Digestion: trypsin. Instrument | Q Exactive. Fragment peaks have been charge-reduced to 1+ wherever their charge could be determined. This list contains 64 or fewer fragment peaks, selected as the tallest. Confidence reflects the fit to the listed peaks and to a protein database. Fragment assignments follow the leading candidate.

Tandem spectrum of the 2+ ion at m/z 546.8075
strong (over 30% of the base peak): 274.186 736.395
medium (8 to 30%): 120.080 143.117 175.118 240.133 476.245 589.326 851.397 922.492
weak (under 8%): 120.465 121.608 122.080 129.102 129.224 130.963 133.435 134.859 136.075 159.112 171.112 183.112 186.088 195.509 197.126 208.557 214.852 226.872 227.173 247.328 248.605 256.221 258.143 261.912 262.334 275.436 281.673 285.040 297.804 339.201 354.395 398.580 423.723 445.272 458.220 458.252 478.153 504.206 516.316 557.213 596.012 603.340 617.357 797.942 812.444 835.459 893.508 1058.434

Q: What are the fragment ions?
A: y1 +R (175.118); y2 +V (274.186); y4 +SD (476.245); y5 +I (589.326); y6 +F (736.395); y7 +V (835.459); y8 +S (922.492); b2 +GL (171.112); b3 +S (258.143); b6 +VFI (617.357); b3-H2O (240.133); b4-H2O (339.201); a2 (143.117); Imm-F (120.080)

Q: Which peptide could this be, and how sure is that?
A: GLSVFISDVR, 99%

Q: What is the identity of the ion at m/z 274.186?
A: m/z 274.186, ion y2, the last 2 residues (VR), charge 1+.

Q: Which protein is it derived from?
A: AP-2 complex subunit alpha-1 (ALPHA-ADR, Q8LPL6), residues 6 to 15 (shared; other genes: 8).

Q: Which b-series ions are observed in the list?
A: b2, b3 and b6.

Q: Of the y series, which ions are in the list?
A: y1, y2, y4, y5, y6, y7 and y8.